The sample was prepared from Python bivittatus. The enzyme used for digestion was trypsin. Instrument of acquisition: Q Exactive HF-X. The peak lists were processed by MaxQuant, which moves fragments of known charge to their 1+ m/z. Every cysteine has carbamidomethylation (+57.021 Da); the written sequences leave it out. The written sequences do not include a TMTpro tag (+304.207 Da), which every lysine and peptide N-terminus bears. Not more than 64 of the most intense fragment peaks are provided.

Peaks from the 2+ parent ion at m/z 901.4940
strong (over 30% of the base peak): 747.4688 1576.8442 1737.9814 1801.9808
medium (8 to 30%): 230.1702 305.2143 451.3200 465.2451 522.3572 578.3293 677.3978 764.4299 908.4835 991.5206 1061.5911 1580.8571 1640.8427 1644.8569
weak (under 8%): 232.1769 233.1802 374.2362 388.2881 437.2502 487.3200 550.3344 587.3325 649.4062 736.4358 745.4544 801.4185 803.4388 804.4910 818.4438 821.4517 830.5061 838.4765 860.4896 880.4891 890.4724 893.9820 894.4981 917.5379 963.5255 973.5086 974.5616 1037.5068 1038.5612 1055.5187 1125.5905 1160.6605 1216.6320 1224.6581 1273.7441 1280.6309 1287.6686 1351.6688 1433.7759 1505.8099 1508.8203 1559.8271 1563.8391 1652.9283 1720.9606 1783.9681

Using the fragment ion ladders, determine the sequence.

The precursor is at m/z 901.4940, its charge is 2+, and its neutral mass is 1800.973 Da.

The y ladder begins at 19.018 (water plus a proton) and is read from the C-terminus:
y1 451.3200: +432.3022 = K(+304.21)
y2 522.3572: +71.0372 = A
y4 747.4688: +225.1116 = perhaps P + Q (order unknown)
y5 894.4981: +147.0293 = M(+15.99)
y7 1038.5612: +144.0631 = perhaps G + S (order unknown)
y8 1125.5905: +87.0293 = S
y9 1224.6581: +99.0676 = V
From the last y ion up to MH+: 577.32 = perhaps C(+57.02) + L/I, or S + W, after taking off the terminal +304.21 (order unknown)

The b series is read from the N-terminus and starts from a proton (1.007):
b1 465.2451: +464.2378 = C(+57.02) with the terminal +304.21
b2 578.3293: +113.0842 = L/I
b3 677.3978: +99.0685 = V
b4 764.4299: +87.0321 = S
b5 821.4517: +57.0218 = G
b6 908.4835: +87.0318 = S
b7 1055.5187: +147.0352 = M(+15.99)
b9 1280.6309: +225.1122 = perhaps P + Q (order unknown)
b10 1351.6688: +71.0379 = A
Difference between MH+ less water and the last b ion: 432.30 = K(+304.21)

Sequence with mass gaps: CLVSGSM(+15.99)<225.1122>AK. L = Leu or Ile.

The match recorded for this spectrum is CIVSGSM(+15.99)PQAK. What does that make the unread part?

- PQ: calculated 225.111, observed 225.1122
The whole peptide comes to 1800.972 Da, against 1800.973 measured.

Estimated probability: 0.99
Fragment annotation:
- 305.2143: cleaved tag
- 437.2502: a1
- 451.3200: y1
- 465.2451: b1
- 522.3572: y2
- 550.3344: a2
- 578.3293: b2
- 649.4062: a3
- 677.3978: b3
- 736.4358: a4
- 747.4688: y4
- 764.4299: b4
- 803.4388: b5-18
- 821.4517: b5
- 830.5061: y5-64
- 880.4891: a6
- 890.4724: b6-18
- 894.4981: y5
- 908.4835: b6
- 917.5379: y6-64
- 963.5255: y6-18
- 974.5616: y7-64
- 991.5206: b7-64
- 1037.5068: b7-18
- 1038.5612: y7
- 1055.5187: b7
- 1061.5911: y8-64
- 1125.5905: y8
- 1160.6605: y9-64
- 1216.6320: b9-64
- 1224.6581: y9
- 1273.7441: y10-64
- 1280.6309: b9
- 1287.6686: b10-64
- 1351.6688: b10
- 1801.9808: prec